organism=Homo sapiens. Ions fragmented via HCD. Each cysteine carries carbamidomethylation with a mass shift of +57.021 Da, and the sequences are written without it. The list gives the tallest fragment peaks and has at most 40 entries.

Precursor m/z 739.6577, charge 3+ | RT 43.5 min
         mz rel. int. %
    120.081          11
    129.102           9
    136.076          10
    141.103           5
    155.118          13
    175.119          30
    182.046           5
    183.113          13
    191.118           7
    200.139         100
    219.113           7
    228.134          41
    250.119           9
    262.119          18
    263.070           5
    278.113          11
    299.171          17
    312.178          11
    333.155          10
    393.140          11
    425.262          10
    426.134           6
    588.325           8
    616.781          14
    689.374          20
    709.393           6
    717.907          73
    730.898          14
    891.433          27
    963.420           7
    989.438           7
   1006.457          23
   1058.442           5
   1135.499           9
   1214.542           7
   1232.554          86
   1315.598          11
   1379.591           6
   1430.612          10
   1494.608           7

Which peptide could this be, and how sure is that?
NIAFNYDM[+15.9949]PEDSDTYLHR
Reliability: very high, 99%
Not ruled out: -

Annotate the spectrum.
[(200.139, "a2"), (1232.554, "y10"), (228.134, "b2"), (175.119, "y1"), (891.433, "y7"), (1006.457, "y8"), (689.374, "y5"), (262.119, "internal-FN"), (299.171, "b3"), (616.781, "y10++"), (312.178, "y2"), (120.081, "imm(F)"), (278.113, "internal-NY"), (1315.598, "y11-CH4SO"), (393.140, "internal-NYD"), (1430.612, "y12-CH4SO"), (333.155, "internal-AFN"), (136.076, "imm(Y)"), (425.262, "y3"), (1135.499, "y9"), (250.119, "internal-NY-CO"), (588.325, "y4"), (1214.542, "y10-H2O"), (1494.608, "y12"), (219.113, "internal-AF"), (191.118, "internal-AF-CO"), (989.438, "y8-NH3"), (1379.591, "y11"), (426.134, "internal-YDM[+15.9949]"), (263.070, "internal-DM[+15.9949]")]

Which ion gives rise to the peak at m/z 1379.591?
m/z 1379.591 is labelled y11, which refers to the last 11 residues (MPEDSDTYLHR), charge 1+.

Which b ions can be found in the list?
b2 and b3.

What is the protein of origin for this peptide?
Spliceosome RNA helicase DDX39B (DDX39B, Q13838), residues 357 to 374.

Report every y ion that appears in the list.
y1, y2, y3, y4, y5, y7, y8, y9, y10, y11 and y12.